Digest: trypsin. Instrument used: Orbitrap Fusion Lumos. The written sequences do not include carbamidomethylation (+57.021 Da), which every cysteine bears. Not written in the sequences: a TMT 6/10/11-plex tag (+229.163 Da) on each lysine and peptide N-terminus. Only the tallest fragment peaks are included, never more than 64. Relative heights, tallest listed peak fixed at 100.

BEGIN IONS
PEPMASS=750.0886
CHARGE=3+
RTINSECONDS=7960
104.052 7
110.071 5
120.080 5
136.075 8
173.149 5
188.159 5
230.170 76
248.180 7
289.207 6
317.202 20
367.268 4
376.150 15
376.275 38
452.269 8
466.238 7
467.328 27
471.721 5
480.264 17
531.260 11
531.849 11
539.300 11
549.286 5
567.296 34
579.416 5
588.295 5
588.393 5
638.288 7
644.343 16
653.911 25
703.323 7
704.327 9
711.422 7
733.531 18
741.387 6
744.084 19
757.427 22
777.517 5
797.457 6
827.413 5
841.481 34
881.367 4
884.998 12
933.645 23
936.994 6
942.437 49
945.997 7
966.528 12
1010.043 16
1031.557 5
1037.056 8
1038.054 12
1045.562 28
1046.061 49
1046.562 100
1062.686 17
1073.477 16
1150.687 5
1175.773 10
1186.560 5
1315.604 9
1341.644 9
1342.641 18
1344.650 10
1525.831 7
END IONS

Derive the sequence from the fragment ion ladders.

A neutral mass of 2247.244 Da follows from the precursor at m/z 750.0886 with charge 3+.

The y-ion series, read from the C-terminus, with a start of 19.018 (water plus a proton):
y1 376.275: +357.257 = K(+229.16)
y2 733.531: +357.256 = K(+229.16)
y4 933.645: +200.114 = tentatively L/I + S, or T + V, order unknown
y5 1062.686: +129.041 = E
y6 1175.773: +113.087 = L/I
Interval from the last y ion to the full peptide (MH+): 1072.48 = an unresolved gap

Reading from the N-terminal end, the b series starts at a proton (1.007):
b1 317.202: +316.195 = S with the terminal +229.16
b2 480.264: +163.062 = Y
b3 567.296: +87.032 = S
b5 827.413: +260.117 = tentatively L/I + M(+15.99), or P + Y, order unknown
b6 942.437: +115.024 = D
b7 1073.477: +131.040 = M
b8 1186.560: +113.083 = L/I
b9 1315.604: +129.044 = E

The steps fix SYS<260.117>DMLE<200.114>KK, where a mass stands for residues that they leave open. L = Leu or Ile.

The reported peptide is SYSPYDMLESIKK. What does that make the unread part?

- PY: calculated 260.116, observed 260.117
- SI: calculated 200.116, observed 200.114
Calculated mass 2247.243 Da; observed 2247.244 Da.

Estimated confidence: confident, 99%
Peaks accounted for:
whole tag	230.170
b6	942.437
y1	376.275
b3	567.296
y10 2+	841.481
y4 2+	467.328
y7 2+	653.911
y4	933.645
b1	317.202
parent-H2O 3+	744.084
y2	733.531
b2	480.264
y5	1062.686
b7	1073.477
int. PYD	376.150
y12 2+	966.528
y11 2+	884.998
y5 2+	531.849
a3	539.300
y6	1175.773
b9	1315.604
a2	452.269
immonium Y	136.075
immonium M	104.052
y8 2+	711.422
b12 2+	936.994
a1	289.207
b3-H2O	549.286
b5	827.413
y6 2+	588.393
b8	1186.560
y2 2+	367.268